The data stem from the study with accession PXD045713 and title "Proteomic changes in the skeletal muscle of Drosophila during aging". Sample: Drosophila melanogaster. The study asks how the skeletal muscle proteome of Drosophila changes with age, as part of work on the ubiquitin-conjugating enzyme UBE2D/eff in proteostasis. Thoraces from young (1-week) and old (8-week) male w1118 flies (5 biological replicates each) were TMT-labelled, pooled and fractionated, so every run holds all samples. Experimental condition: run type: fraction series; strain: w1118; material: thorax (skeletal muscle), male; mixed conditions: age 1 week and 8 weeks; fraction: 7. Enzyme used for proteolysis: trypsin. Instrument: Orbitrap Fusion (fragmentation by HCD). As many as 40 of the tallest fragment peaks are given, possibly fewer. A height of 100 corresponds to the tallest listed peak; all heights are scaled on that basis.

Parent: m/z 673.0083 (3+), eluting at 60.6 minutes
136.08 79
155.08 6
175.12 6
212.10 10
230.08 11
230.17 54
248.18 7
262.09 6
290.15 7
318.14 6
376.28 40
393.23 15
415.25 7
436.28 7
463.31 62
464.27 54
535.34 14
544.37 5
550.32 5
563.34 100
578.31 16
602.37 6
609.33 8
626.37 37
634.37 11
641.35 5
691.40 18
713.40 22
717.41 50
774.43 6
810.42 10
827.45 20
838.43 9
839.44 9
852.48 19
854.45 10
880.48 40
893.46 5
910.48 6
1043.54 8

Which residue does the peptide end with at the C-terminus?
The residue is lysine (K).

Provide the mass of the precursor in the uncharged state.
In daltons, 2016.003, from (m/z − 1.00728) × 3.

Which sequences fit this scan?
  [+229.1629]-YAVPGYYM[+15.9949]NSYSK[+229.1629] | 99%

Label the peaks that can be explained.
136.08 is imm(Y); 155.08 is int. PG; 230.17 is cleaved tag; 262.09 is int. M[+15.9949]N; 318.14 is int. PGY; 376.28 is y1; 393.23 is b1; 436.28 is a2; 463.31 is y2; 464.27 is b2; 535.34 is a3; 563.34 is b3; 626.37 is y3; 713.40 is y4; 717.41 is b5; 810.42 is y5-NH3; 827.45 is y5; 852.48 is a6; 880.48 is b6; 910.48 is y6-CH4SO; 1043.54 is b7

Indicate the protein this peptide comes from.
Putative hydroxypyruvate isomerase (Gip, P36951), residues 150 to 162.

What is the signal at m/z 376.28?
The identity of the m/z 376.28 peak is y1: the last residue (K), charge 1+.